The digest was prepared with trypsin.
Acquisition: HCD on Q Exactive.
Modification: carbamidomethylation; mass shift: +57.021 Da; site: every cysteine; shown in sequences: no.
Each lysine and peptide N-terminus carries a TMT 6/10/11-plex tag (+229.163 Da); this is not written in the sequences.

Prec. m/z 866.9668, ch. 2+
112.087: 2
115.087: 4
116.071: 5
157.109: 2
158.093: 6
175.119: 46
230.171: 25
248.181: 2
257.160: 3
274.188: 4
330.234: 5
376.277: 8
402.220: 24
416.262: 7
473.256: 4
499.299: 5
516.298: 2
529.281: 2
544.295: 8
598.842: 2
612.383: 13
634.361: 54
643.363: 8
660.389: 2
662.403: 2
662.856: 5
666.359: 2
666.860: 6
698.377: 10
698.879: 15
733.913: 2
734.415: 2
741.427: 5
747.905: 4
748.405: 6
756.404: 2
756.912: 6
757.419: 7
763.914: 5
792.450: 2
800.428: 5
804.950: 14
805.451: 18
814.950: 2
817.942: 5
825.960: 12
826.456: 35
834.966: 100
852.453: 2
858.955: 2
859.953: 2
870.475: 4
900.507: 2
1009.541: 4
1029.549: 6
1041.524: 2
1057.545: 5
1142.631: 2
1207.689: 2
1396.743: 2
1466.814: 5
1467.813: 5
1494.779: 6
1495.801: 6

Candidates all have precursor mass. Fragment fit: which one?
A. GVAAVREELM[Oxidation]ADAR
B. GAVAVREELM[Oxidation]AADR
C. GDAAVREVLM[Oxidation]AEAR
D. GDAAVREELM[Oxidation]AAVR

The answer is D. Count of matched b and y ions: 1 for A, 1 for B, 6 for C and 10 for D.

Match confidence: 99%
Marked peaks:
- y1, 175.119
- y2, 274.188
- y4, 416.262
- y12 2+, 666.359
- b2, 402.220
- b3, 473.256
- b4, 544.295
- b5, 643.363
- b8, 1057.545
- b8 2+, 529.281
- y1-H2O, 157.109
- y1-NH3, 158.093
- y2-NH3, 257.160
- y5-CH4SO, 499.299
- y6-CH4SO, 612.383
- y7-CH4SO, 741.427
- y8-CH4SO, 870.475
- y12-CH4SO 2+, 634.361
- a4, 516.298
- a8, 1029.549
- parent-CH4SO 2+, 834.966
- R-NH3 immonium, 112.087
- cleaved tag, 230.171